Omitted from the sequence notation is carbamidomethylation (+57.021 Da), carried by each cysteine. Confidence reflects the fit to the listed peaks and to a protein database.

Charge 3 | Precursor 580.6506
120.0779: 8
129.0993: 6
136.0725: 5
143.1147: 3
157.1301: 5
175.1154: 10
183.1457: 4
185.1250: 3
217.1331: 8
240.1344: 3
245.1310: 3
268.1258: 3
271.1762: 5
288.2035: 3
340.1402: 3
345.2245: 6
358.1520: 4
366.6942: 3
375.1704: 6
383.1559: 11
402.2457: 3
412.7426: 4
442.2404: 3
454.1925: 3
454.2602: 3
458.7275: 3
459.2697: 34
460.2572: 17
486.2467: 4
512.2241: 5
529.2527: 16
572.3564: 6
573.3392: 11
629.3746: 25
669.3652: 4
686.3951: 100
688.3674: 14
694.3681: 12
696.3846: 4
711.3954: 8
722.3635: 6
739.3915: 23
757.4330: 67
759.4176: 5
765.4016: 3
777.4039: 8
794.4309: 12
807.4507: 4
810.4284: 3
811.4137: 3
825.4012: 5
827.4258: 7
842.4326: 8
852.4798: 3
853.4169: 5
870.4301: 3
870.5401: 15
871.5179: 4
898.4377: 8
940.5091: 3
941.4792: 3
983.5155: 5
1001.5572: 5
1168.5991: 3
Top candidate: GYHK(+43.01)PIMLAGGIGNIR
Assignment confidence: 90%
Close rivals: n/a
PTMs: carbamylation on K4
Theoretical neutral mass: 1738.9301 Da
Precursor mass error: -0.1 ppm
Bonds covered: 11 of 15
Precursor neutral mass: 1738.930 Da
Marked peaks:
mz,ion
245.1310,int. IM
271.1762,y2-NH3
288.2035,y2
340.1402,b3-H2O
358.1520,b3
402.2457,y3
442.2404,y4-NH3
459.2697,y4
512.2241,b4-NH3
529.2527,b4
572.3564,y5
629.3746,y6
669.3652,y7-NH3
686.3951,y7
711.3954,a6
722.3635,b6-NH3
739.3915,b6
757.4330,y8
842.4326,a7
870.4301,b7
983.5155,b8
1001.5572,y10
1168.5991,b11

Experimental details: organism=Enterobacter cloacae. Sample details: strain: ATCC 23355; material: cell lysate; extract: streptavidin enrichment of click-labelled proteins. The protein sample was treated with trypsin for digestion. The mass spectrometer used for acquisition was Q Exactive Plus. The peak lists were processed by MaxQuant, which moves fragments of known charge to their 1+ m/z.